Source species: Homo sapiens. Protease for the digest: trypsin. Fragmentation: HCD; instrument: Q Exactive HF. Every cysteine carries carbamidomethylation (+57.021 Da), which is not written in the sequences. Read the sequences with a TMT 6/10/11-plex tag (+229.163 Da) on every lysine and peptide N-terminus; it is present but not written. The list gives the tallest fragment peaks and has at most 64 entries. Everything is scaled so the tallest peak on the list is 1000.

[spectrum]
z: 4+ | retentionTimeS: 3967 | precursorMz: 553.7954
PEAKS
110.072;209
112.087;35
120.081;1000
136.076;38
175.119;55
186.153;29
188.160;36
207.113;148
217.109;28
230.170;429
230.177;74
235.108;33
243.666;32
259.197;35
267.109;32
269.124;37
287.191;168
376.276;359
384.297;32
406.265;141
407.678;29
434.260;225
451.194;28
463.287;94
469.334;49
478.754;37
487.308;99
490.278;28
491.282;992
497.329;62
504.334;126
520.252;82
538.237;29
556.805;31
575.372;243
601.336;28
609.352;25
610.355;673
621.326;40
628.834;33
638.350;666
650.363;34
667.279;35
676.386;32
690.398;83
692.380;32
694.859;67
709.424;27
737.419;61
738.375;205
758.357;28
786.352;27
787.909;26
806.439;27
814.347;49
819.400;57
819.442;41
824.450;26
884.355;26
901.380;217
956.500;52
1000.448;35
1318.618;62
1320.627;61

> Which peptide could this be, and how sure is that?
GFGFVSFERHEDAQK - firm, 99%

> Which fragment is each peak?
imm(H) at 110.07 | imm(R-NH3) at 112.09 | imm(F) at 120.08 | internal SF-CO at 207.11 | intact tag at 230.17 | internal SF at 235.11 | a1 at 259.20 | internal HE at 267.11 | b1 at 287.19 | y1 at 376.28 | a2 at 406.27 | b2 at 434.26 | a3 at 463.29 | y6 2+ at 478.75 | y2-NH3 at 487.31 | b3 at 491.28 | y2 at 504.33 | internal SFER at 520.25 | internal RHED at 538.24 | y7 2+ at 556.81 | y3 at 575.37 | a4 at 610.36 | y8 2+ at 621.33 | b9 2+ at 628.83 | b4 at 638.35 | y4 at 690.40 | y9 2+ at 694.86 | a5 at 709.42 | b5 at 737.42 | y10 2+ at 738.38 | y11 2+ at 787.91 | b6-H2O at 806.44 | b12 2+ at 819.40 | y5 at 819.44 | b6 at 824.45 | y6 at 956.50

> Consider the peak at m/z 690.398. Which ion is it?
The peak at m/z 690.398 is assigned to y4, which represents the last 4 residues (DAQK), charge 1+.

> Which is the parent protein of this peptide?
Polyadenylate-binding protein 1 (PABPC1, P11940), residues 232 to 246 (other genes whose proteins hold it: 1).